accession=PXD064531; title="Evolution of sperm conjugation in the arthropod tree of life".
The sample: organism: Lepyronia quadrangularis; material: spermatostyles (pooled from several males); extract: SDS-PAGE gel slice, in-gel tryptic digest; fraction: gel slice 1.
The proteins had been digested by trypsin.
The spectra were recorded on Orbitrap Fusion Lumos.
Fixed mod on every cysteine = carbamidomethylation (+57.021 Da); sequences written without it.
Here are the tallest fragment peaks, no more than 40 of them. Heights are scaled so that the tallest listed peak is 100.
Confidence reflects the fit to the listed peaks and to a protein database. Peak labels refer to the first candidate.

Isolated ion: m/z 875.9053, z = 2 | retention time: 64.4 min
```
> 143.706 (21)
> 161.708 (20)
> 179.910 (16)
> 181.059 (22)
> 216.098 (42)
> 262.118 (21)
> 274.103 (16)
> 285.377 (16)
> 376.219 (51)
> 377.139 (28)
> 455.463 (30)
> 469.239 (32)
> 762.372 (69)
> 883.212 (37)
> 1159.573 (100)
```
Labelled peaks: y10 1159.573, y6 762.372, y3 376.219, b2 216.098, internal-PATQA 469.239, internal-FN 262.118
Interpretation: NTFNDPATQAEWTQK
Confidence: 0.90
Not ruled out: none found
Formula: C76H111N21O27
Calculated monoisotopic mass: 1749.7958 Da
Precursor error: +0.1 ppm
Matched intensity: 61%
Bond coverage: 4 of 14
Precursor neutral mass: 1749.796 Da